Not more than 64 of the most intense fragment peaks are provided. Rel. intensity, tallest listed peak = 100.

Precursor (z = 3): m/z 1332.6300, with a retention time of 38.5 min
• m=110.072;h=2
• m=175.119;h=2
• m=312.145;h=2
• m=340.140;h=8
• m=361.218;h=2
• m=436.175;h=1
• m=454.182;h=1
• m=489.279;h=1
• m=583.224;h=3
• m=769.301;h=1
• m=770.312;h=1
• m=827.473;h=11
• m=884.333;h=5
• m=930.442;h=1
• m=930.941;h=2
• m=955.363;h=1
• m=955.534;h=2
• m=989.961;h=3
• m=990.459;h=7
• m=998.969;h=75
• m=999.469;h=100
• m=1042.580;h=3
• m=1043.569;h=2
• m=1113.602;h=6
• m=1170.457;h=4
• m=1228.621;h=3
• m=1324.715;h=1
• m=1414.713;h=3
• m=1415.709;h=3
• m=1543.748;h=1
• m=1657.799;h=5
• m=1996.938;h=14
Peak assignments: 175.119 = y1+, 361.218 = y3+, 489.279 = y4+, 827.473 = y7+, 955.534 = y8+, 1042.580 = y9+, 1113.602 = y10+, 1228.621 = y11+, 1414.713 = y12+, 1543.748 = y13+, 1657.799 = y14+, 930.442 = b15++, 110.072 = immonium H, 930.941 = b15++ 13C, 1415.709 = y12+ 13C
Peptide call: PGYRGRQ[Deamidated]YVFERGEYRHWNEWDASQPQLQSVR
Confidence: 50%
Also possible: PGYRGRQYVFERGEYRHWNEWDASQPQLQSVR via the M+1 peak (35%)
The 1 Da shift has two readings: isotope or deamidation.
Source protein: Beta-crystallin B3 (CRYBB3, P26998); Protein positions: 164-195

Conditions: The analysed material came from Homo sapiens. Ions fragmented via HCD.